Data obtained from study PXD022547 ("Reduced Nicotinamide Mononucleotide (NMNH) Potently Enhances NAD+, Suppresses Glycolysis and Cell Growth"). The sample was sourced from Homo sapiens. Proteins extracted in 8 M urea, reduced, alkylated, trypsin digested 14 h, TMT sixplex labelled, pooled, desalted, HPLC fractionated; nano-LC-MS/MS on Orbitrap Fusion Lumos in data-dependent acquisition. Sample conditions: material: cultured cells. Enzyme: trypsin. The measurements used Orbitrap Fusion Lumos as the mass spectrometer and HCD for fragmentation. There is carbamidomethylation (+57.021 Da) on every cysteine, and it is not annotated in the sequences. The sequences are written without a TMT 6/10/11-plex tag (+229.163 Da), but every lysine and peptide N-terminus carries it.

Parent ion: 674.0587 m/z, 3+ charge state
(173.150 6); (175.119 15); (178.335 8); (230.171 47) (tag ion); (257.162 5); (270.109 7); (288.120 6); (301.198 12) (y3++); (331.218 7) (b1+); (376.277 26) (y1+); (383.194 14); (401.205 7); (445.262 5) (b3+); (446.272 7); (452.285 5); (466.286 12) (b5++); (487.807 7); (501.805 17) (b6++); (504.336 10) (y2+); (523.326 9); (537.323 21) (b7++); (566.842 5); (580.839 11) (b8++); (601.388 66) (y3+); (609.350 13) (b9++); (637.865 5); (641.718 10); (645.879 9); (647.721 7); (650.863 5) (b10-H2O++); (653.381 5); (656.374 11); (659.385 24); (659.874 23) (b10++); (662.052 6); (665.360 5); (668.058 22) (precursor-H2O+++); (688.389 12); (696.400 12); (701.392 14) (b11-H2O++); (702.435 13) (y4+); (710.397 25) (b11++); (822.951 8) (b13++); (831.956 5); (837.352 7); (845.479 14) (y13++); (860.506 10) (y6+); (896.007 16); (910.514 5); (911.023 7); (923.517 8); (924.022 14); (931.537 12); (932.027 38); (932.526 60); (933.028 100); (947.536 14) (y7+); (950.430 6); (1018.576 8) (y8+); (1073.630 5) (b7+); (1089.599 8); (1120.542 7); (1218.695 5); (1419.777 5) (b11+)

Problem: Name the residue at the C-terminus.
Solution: It is lysine (K).

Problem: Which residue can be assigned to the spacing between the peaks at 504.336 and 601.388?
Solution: Gap of 97.052 observed, consistent with residue mass 97.053 for proline (P).

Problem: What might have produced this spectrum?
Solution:
  TGGKEAASGTTPQK (very high)

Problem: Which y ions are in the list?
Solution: y1, y2, y3, y4, y6, y7, y8 and y13.

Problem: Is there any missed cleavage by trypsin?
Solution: Count: 1. Location: after K4.

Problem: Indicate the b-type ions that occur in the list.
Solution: b1, b3, b5, b6, b7, b8, b9, b10, b11 and b13.

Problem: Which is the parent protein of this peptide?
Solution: Treacle protein (TCOF1, Q13428), residues 1260 to 1273.